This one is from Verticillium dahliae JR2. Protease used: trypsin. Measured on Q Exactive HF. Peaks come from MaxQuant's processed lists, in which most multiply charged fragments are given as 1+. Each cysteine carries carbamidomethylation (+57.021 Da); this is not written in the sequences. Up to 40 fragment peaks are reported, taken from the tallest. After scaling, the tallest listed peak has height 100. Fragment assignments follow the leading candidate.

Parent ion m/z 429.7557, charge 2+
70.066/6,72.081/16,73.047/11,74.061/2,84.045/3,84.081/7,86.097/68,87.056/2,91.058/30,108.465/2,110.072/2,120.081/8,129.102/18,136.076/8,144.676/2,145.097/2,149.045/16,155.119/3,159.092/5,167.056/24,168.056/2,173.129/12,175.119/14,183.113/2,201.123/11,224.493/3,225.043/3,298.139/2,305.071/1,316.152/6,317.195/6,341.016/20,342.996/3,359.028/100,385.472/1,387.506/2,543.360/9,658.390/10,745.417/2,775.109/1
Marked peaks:
y1+ 175.119
y3+ 317.195
y5+ 543.360
y6+ 658.390
y7+ 745.417
b2+ 201.123
b3+ 316.152
b2-H2O+ 183.113
b3-H2O+ 298.139
a2+ 173.129
immonium L/I 86.097
ID: LSDLIAAR
Confidence: secure, 99%
Precursor mass error: -0.3 ppm | Backbone bonds with an ion: 5 of 7 | Neutral mass: 857.497 Da | Order not fixed by the main ion series: none